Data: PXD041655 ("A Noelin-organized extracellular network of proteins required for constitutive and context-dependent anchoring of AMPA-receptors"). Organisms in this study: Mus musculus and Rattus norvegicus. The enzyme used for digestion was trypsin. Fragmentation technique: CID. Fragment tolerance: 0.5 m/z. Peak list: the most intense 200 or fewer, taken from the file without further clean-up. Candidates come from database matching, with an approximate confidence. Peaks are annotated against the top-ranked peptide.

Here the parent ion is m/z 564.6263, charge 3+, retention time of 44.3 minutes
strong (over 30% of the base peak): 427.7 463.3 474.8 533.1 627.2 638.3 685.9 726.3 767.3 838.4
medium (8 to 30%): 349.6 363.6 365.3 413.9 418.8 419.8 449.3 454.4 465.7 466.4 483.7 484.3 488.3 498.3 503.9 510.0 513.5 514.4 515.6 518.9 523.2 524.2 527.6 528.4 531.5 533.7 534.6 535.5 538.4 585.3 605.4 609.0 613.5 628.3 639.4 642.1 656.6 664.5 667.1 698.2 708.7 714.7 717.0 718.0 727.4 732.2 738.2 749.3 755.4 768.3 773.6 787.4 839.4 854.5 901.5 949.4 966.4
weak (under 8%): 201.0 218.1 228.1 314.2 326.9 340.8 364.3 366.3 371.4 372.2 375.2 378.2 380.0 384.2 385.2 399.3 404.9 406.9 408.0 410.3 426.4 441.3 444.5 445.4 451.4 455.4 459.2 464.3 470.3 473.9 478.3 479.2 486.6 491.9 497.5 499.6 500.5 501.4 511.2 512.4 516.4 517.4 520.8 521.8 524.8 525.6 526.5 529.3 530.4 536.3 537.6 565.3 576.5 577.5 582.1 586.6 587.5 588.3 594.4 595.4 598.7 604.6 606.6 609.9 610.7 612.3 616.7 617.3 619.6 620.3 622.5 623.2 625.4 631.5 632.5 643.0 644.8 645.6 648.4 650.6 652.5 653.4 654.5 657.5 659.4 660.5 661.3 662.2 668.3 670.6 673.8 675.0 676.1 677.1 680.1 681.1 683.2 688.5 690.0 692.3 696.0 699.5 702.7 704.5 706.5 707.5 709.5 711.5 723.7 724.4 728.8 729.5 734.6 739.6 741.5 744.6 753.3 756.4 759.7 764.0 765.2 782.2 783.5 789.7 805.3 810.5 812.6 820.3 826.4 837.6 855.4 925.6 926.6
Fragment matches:
638.3 → y5
767.3 → y6
854.5 → y7
427.7 → y7^2
484.3 → y8^2
533.1 → y9^2
838.4 → b7
419.8 → b7^2
925.6 → b8
463.3 → b8^2
773.6 → b13^2
749.3 → y6-H2O
639.4 → y5+i
768.3 → y6+i
839.4 → b7+i
855.4 → y7+i
Proposed sequence: SIQWIPISEFQSEK
Estimated probability: 0.99
Modifications: none; Monoisotopic mass: 1690.8566 Da; Error: +0.3 ppm; Matched intensity: 24%; Bonds covered: 6 of 13; Protein: SPATA31 subfamily H member 1 (Spata31h1, A0A1W2P6U8); Location: 1894-1907; Organism: Mus musculus; Precursor neutral mass: 1690.857 Da; Residues whose order the peaks leave open: S1-I5, F10-E13